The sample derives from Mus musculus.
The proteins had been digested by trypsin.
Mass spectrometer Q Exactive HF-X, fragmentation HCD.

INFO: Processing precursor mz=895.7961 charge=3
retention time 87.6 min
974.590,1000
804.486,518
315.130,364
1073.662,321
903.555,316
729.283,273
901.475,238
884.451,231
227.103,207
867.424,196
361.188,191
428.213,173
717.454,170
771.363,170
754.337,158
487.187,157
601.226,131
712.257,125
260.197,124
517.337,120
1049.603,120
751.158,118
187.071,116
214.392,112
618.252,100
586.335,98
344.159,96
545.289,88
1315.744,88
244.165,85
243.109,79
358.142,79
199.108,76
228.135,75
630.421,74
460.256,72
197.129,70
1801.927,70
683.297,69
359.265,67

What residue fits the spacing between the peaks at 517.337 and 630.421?
Measured gap 113.084 versus residue mass 113.084: a match to leucine or isoleucine (L/I).

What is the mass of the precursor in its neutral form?
Applying (m/z − 1.00728) × 3 yields 2684.366 Da.

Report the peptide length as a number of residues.
Number of residues: 26.

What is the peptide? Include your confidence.
GEQINSAALPEMENQVAVSSLSAVIK [almost certain, 99%]

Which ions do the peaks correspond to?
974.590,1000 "y10"
804.486,518 "y8"
315.130,364 "b3"
1073.662,321 "y11"
903.555,316 "y9"
729.283,273 "internal PEMENQ"
901.475,238 "y17(2+)"
884.451,231 "b9"
227.103,207 "internal PE"
867.424,196 "b9-NH3"
361.188,191 "?"
428.213,173 "b4"
717.454,170 "y7"
771.363,170 "b8"
754.337,158 "b8-NH3"
487.187,157 "internal PEME"
601.226,131 "internal PEMEN"
712.257,125 "?"
260.197,124 "y2"
517.337,120 "y5"
1049.603,120 "?"
751.158,118 "?"
187.071,116 "b2"
214.392,112 "?"
618.252,100 "?"
586.335,98 "?"
344.159,96 "internal NSAA"
545.289,88 "?"
1315.744,88 "y13"
244.165,85 "?"
243.109,79 "internal NQ"
358.142,79 "internal PEM"
199.108,76 "internal PE-CO"
228.135,75 "internal IN"
630.421,74 "y6"
460.256,72 "?"
197.129,70 "?"
1801.927,70 "y17"
683.297,69 "b7-NH3"
359.265,67 "y3"

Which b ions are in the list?
b2, b3, b4, b8 and b9.

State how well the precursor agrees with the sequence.
Referenced to the computed m/z of 895.7970, the error is -1.0 ppm.